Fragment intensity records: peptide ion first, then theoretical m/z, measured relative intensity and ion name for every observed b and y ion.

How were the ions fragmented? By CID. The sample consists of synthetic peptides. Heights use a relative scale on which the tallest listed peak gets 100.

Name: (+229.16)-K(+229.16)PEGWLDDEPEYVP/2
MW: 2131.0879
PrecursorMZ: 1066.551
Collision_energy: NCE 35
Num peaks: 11
587.428 2 b1
642.871 4 b7^2
700.385 8 b8^2
764.906 6 b9^2
813.523 3 b3
877.954 7 b11^2
959.485 45 b12^2
1009.020 100 b13^2
1284.735 2 b7
1399.762 4 b8
1528.805 4 b9

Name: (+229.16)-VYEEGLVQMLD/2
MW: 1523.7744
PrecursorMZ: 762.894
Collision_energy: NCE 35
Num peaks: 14
247.129 6 y2
378.169 18 y3
506.228 41 y4
605.296 35 y5
621.345 12 b3
718.380 29 y6
750.387 18 b4
807.409 6 b5
920.493 65 b6
1019.561 100 b7
1033.487 12 y9
1147.620 47 b8
1196.550 6 y10
1278.660 24 b9

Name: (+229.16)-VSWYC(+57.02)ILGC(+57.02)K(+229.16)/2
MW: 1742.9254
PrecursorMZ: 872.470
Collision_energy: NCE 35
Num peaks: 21
329.239 26 b1
376.276 30 y1
416.271 26 b2
490.267 6 y6^2
536.306 17 y2
571.799 2 y7^2
593.328 100 y3
602.350 25 b3
706.412 66 y4
708.354 2 y9^2
765.413 35 b4
819.496 29 y5
925.444 43 b5
979.527 61 y6
1038.528 52 b6
1142.590 64 y7
1151.612 57 b7
1208.634 15 b8
1328.669 30 y8
1368.664 10 b9
1415.701 77 y9

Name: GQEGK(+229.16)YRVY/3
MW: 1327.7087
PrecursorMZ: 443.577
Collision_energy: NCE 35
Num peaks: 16
182.081 16 y1
186.087 16 b2
281.150 5 y2
300.661 2 y4^2
315.130 8 b3
365.208 7 b5^2
372.151 2 b4
437.251 24 y3
479.290 4 y5^2
507.800 41 y6^2
524.790 11 b7^2
572.322 100 y7^2
574.325 58 b8^2
600.314 11 y4
636.351 3 y8^2
729.409 1 b5

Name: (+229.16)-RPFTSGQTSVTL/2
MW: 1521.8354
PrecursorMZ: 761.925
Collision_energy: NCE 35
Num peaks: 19
233.150 3 y2
386.271 10 b1
438.250 1 b6^2
502.280 8 b7^2
552.804 12 b8^2
596.320 75 b9^2
630.393 4 b3
645.854 100 b10^2
648.356 2 y6
696.378 100 b11^2
705.378 37 y7
731.440 20 b4
818.472 2 b5
875.494 3 b6
1003.552 7 b7
1104.600 4 b8
1137.579 7 y11
1191.632 7 b9
1290.700 13 b10

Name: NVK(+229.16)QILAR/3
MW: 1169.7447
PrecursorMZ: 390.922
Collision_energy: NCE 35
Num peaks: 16
175.119 6 y1
214.119 16 b2
246.156 5 y2
286.192 28 b3^2
300.695 6 y5^2
350.221 30 b4^2
359.240 53 y3
406.763 43 b5^2
463.305 8 b6^2
472.324 25 y4
479.324 100 y6^2
498.824 13 b7^2
528.858 2 y7^2
571.377 11 b3
600.383 20 y5
699.435 1 b4

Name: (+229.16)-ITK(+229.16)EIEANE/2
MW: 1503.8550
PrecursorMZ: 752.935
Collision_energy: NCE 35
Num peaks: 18
262.103 1 y2
333.140 1 y3
343.254 6 b1
444.302 3 b2
465.805 33 b4^2
522.347 22 b5^2
575.267 1 y5
586.868 67 b6^2
622.387 42 b7^2
679.408 100 b8^2
704.310 3 y6
801.560 3 b3
930.602 7 b4
1043.687 6 b5
1061.568 4 y7
1162.615 13 y8
1172.729 4 b6
1243.766 3 b7

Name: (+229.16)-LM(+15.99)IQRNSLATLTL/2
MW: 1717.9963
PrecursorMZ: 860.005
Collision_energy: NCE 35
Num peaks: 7
343.254 9 b1
601.350 9 b8^2
636.868 27 b9^2
687.392 100 b10^2
743.934 100 b11^2
794.458 91 b12^2
1272.730 9 b9

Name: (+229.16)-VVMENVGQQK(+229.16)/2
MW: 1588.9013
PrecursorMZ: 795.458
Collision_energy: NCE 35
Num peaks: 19
329.239 47 b1
376.276 26 y1
428.307 46 b2
504.334 23 y2
559.348 29 b3
631.342 2 y9^2
632.393 13 y3
688.390 50 b4
689.414 100 y4
788.483 21 y5
802.433 42 b5
901.501 51 b6
902.526 71 y6
958.523 15 b7
1031.568 38 y7
1086.582 20 b8
1162.609 58 y8
1214.640 17 b9
1261.677 68 y9

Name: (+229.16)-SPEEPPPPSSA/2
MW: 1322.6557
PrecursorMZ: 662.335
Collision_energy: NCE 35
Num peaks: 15
264.119 1 y3
317.202 4 b1
361.172 2 y4
414.255 1 b2
458.225 11 y5
543.298 12 b3
555.277 14 y6
652.330 77 y7
672.340 100 b4
769.393 14 b5
781.373 6 y8
866.446 11 b6
963.498 3 b7
1007.468 5 y10
1147.583 1 b9

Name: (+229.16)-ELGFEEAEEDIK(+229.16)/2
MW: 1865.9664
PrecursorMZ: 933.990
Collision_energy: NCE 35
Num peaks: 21
359.213 24 b1
376.276 24 y1
472.297 17 b2
489.360 100 y2
529.318 20 b3
604.387 19 y3
676.387 21 b4
733.429 21 y4
805.429 42 b5
862.472 15 y5
934.472 5 b6
1005.509 17 b7
1062.552 24 y7
1134.552 27 b8
1191.594 18 y8
1263.594 17 b9
1338.663 9 y9
1378.621 99 b10
1395.684 26 y10
1491.705 17 b11
1508.768 21 y11